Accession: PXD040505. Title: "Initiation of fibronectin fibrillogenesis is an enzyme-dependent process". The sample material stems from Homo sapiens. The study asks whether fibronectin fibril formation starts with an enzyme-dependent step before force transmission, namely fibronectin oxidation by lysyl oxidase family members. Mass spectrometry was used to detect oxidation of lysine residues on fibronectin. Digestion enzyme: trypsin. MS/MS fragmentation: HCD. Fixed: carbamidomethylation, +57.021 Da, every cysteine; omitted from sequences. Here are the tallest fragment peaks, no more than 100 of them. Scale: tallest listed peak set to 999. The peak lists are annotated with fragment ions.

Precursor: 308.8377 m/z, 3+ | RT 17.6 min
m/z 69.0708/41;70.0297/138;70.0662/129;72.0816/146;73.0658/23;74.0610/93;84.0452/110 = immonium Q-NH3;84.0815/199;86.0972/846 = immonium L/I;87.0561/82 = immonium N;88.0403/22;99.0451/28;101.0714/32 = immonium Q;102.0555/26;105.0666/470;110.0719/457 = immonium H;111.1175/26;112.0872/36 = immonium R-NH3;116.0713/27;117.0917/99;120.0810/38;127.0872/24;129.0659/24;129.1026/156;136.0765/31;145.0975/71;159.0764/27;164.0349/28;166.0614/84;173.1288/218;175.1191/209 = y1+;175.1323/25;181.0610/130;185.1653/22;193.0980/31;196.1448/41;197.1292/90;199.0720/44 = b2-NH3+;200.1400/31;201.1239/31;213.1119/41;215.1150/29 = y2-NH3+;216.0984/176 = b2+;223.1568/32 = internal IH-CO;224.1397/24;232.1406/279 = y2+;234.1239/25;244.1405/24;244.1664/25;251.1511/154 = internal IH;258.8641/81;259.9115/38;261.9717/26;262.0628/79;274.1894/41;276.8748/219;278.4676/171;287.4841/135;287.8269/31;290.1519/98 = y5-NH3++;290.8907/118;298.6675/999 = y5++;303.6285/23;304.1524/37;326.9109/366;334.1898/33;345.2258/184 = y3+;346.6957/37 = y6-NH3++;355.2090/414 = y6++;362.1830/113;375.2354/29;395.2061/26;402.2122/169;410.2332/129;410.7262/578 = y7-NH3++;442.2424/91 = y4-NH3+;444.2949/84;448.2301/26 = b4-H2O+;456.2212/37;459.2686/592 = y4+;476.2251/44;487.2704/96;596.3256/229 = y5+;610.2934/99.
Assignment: SQIHNLGR
Estimated confidence: firm, 99%
Other contenders: none close
Mods: none
Elemental formula: C38H65N15O12
Calculated mass: 923.4937 Da
Mass error: -2.6 ppm
Intensity explained: 54%
Protein match: Lysyl oxidase homolog 3 (LOXL3, P58215)
Location: 582-589
Species: Homo sapiens
Cleavage: one end was not made by the enzyme
Stretches of unproven order: S1-Q2